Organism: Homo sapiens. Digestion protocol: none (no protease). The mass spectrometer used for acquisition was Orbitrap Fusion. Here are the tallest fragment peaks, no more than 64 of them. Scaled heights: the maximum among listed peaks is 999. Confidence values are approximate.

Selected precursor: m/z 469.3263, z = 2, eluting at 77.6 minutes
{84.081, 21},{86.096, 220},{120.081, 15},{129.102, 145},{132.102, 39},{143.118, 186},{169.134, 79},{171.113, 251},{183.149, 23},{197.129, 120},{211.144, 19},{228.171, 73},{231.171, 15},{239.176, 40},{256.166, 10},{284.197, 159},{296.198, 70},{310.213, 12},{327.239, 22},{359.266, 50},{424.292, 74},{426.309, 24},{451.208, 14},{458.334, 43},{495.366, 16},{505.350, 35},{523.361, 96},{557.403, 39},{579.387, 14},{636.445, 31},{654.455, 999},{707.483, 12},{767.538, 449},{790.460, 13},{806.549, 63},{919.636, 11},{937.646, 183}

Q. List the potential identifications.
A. AVLPVVKVL [very strong, 99%]

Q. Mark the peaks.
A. y1 at 132.102, y2 at 231.171, y3 at 359.266, y4 at 458.334, y5 at 557.403, y6 at 654.455, y7 at 767.538, b2 at 171.113, b3 at 284.197, b6 at 579.387, b7 at 707.483, b8 at 806.549, a2 at 143.118, p at 937.646, PV-CO internal at 169.134, LP-CO internal at 183.149, PV internal at 197.129, LP internal at 211.144, VK internal at 228.171, PVV internal at 296.198, VLP internal at 310.213, VVK internal at 327.239, PVVK internal at 424.292, VVKV internal at 426.309, PVVKV internal at 523.361, immonium K-NH3 at 84.081, immonium L/I at 86.096

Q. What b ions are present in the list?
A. b2, b3, b6, b7 and b8.

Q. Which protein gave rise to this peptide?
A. Tyrosine-protein phosphatase non-receptor type 13 (PTPN13, Q12923), residues 2179 to 2187.